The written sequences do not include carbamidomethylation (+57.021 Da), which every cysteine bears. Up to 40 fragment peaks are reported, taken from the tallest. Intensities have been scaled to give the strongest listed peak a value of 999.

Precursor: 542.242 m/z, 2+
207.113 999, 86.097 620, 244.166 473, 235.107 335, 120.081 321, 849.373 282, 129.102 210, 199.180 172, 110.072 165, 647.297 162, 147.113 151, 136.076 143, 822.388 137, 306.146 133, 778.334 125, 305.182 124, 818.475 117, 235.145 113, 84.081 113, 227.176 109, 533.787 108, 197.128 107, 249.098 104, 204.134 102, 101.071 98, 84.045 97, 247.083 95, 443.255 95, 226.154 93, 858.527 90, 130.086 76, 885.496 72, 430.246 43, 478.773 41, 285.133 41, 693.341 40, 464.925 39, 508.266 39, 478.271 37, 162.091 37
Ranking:
- SFAMGCWPK | confident
Mods: only the fixed ones | Calculated mass: 1082.4678 Da | Cleavages seen: 6 of 8 | Organism: Homo sapiens
What each peak is: y1 (147.113), y2 (244.166), y3 (430.246), y5 (647.297), y6 (778.334), y7 (849.373), b2 (235.107), b3 (306.146), y1-H2O (129.102), y1-NH3 (130.086), y2-H2O (226.154), a2 (207.113), immonium K-NH3 (84.081), immonium F (120.081)

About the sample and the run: organism=Homo sapiens. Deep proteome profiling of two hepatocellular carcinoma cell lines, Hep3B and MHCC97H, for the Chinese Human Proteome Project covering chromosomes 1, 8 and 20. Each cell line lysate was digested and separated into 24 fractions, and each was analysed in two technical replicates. Conditions of this sample: run type: fraction series; strain: Hep3B; material: cells; health: hepatocellular carcinoma; method: Q Exactive, data-dependent LC-MS/MS; fraction: fraction 12. Which fragmentation method? HCD.